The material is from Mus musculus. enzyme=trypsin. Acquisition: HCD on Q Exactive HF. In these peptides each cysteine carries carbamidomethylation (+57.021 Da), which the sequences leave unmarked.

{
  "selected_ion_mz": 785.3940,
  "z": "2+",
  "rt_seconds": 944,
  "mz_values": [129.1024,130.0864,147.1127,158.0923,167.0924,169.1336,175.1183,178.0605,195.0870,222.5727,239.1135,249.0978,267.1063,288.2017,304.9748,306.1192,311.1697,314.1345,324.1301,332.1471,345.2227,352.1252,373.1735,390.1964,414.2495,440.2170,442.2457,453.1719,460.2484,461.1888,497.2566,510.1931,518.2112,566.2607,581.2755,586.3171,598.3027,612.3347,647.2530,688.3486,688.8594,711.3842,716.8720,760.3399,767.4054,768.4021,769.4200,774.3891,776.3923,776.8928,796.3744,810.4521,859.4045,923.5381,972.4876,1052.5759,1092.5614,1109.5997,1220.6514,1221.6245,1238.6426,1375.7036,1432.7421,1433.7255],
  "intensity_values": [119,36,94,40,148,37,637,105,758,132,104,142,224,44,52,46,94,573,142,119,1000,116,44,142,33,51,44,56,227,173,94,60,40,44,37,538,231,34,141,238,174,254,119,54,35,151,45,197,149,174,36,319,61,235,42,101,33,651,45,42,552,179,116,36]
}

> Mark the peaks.
175.1183 y1 +R, 497.2566 y4 +GQH, 598.3027 y5 +T, 711.3842 y6 +I, 810.4521 y7 +V, 923.5381 y8 +I, 1052.5759 y9 +E, 1109.5997 y10 +G, 1238.6426 y11 +E, 1375.7036 y12 +H, 688.3486 y12++, 1432.7421 y13 +G, 716.8720 y13++, 195.0870 b2 +HG, 332.1471 b3 +H, 461.1888 b4 +E, 518.2112 b5 +G, 647.2530 b6 +E, 760.3399 b7 +I, 859.4045 b8 +V, 972.4876 b9 +I, 158.0923 y1-NH3, 581.2755 y5-NH3, 1092.5614 y10-NH3, 1220.6514 y11-H2O, 1221.6245 y11-NH3, 314.1345 b3-H2O, 167.0924 a2, 776.3923 parent-H2O++, 776.8928 parent-NH3++, 239.1135 internal HE-CO, 249.0978 internal HE-H2O, 267.1063 internal HE, 306.1192 internal GHE-H2O, 324.1301 internal GHE, 453.1719 internal HEGE

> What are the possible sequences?
HGHEGEIVITGQHR
Probability correct: 99%

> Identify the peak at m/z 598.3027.
Ion: y5. m/z: 598.3027. Corresponds to the last 5 residues (TGQHR), charge 1+.

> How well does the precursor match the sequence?
Error in ppm: -4.7 (calculated m/z 785.3977).

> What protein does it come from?
Activating signal cointegrator 1 complex subunit 1 (Ascc1, Q9D8Z1), residues 96 to 109.